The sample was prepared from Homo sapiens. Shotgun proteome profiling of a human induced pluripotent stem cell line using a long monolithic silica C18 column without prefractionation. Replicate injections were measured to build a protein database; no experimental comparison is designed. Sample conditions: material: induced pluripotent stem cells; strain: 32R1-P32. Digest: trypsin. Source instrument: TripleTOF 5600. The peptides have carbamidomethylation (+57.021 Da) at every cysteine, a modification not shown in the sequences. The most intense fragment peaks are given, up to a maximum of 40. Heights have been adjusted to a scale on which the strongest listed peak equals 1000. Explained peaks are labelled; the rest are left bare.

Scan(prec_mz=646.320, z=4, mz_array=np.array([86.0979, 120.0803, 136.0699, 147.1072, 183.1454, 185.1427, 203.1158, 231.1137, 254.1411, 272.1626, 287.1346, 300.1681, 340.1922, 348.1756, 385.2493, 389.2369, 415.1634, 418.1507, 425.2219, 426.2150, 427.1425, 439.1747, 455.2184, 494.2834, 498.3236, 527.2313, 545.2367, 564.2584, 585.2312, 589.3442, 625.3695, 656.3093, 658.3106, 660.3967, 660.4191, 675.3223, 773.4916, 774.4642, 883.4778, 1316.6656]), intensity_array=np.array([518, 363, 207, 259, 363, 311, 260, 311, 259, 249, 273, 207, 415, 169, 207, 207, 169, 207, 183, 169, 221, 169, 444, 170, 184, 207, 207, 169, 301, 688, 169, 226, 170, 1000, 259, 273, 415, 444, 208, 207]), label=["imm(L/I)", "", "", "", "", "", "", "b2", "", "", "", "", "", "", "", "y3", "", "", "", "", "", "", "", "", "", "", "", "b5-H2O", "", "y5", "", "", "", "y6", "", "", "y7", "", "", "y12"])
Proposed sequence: MVYSTCSLNPIEDEAVIASLLEK, 0.60
Neutral mass: 2581.251 Da